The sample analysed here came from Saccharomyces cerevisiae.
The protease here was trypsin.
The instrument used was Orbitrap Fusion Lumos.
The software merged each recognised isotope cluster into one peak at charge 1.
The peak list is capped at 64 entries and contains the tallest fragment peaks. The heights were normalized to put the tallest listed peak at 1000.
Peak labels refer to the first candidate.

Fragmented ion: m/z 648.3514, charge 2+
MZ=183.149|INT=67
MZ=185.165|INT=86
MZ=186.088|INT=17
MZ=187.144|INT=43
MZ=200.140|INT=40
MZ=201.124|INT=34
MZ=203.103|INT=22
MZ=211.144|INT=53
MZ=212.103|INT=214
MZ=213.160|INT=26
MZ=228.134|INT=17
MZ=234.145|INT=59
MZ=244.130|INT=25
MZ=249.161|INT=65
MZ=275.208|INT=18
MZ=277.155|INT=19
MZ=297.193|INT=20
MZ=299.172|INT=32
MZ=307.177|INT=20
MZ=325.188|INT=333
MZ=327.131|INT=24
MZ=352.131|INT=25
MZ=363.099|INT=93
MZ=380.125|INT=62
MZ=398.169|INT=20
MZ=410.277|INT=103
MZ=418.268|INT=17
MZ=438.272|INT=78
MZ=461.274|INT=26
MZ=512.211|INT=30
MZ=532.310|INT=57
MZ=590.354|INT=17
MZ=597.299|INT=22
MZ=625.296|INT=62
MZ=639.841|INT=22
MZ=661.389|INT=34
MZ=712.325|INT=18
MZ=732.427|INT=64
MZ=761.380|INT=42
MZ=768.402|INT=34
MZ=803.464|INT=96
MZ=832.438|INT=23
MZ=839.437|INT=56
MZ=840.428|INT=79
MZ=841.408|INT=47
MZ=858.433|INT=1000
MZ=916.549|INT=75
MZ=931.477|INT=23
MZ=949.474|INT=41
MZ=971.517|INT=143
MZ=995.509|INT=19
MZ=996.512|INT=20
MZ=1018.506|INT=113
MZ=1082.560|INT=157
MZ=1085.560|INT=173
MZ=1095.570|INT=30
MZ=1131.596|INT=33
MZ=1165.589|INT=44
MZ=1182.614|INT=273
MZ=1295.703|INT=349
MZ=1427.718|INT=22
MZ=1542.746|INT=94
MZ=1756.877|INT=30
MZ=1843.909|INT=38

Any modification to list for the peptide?
Negative.

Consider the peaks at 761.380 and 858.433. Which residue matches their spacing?
Taking the difference yields 97.053, in agreement with proline (P), residue mass 97.053.

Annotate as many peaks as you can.
183.149: a2, 186.088: int. AN, 200.140: int. NL-28, 201.124: int. LS, 211.144: b2, 212.103: int. PN, 228.134: int. NL, 234.145: y2, 297.193: a3, 299.172: int. ANL, 307.177: b3-18, 325.188: b3, 327.131: int. PND, 398.169: int. PNDA, 410.277: a4, 438.272: b4, 461.274: y4, 512.211: int. PNDAN, 532.310: y5, 625.296: int. PNDANL, 639.841: prec-17^2, 761.380: y7, 840.428: y8-18, 841.408: y8-17, 858.433: y8, 949.474: b9, 971.517: y9, 1085.560: y10, 1165.589: y11-17, 1182.614: y11, 1295.703: prec

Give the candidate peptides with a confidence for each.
{"LPNLPNDANLSK": 0.99}